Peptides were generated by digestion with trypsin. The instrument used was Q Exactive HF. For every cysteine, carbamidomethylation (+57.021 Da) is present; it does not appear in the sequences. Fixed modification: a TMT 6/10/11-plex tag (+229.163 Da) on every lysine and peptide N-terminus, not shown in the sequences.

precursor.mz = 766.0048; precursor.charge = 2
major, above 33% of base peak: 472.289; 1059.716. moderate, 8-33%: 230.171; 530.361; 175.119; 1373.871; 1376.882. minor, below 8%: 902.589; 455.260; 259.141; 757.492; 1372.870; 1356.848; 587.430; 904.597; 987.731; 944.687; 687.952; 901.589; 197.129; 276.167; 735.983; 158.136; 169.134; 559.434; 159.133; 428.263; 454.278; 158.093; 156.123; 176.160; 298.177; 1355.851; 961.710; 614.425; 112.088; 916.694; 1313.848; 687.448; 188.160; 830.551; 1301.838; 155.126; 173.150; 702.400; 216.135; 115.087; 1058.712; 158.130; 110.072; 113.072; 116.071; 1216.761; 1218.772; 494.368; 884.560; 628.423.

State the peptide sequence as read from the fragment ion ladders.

Neutral mass 1529.995 Da (precursor m/z 766.0048, 2+).

For the y series, read from the C-terminus and start from water plus a proton (19.018):
y1 175.119: +156.101 = R
y2 276.167: +101.048 = T
y4 472.289: +196.122 = perhaps P + V (order unknown)
Step from the last y ion to MH+: 1058.71 = a stretch of undetermined residues

b ions: N-terminus first, starting mass one proton (1.007):
b1 587.430: +586.423 = K(+229.16) with the terminal +229.16
b2 944.687: +357.257 = K(+229.16)
b3 1059.716: +115.029 = D

Putting the steps together: KKD[196.122 Da]TR. This is not a full sequence.

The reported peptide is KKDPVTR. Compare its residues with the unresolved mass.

196.122: PV, 196.121 by calculation
Peptide mass: 1529.986 Da (calculated).

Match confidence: near certain
Labelled peaks:
y4	472.289
b3	1059.716
intact tag	230.171
y1	175.119
y4-NH3	455.260
y2-NH3	259.141
precursor-NH3(2+)	757.492
b1	587.430
b2	944.687
int PV	197.129
y2	276.167
int PV-CO	169.134
a1	559.434
y4-H2O	454.278
y1-NH3	158.093
int PVT	298.177
imm R-NH3	112.088
a2	916.694
b5(2+)	628.423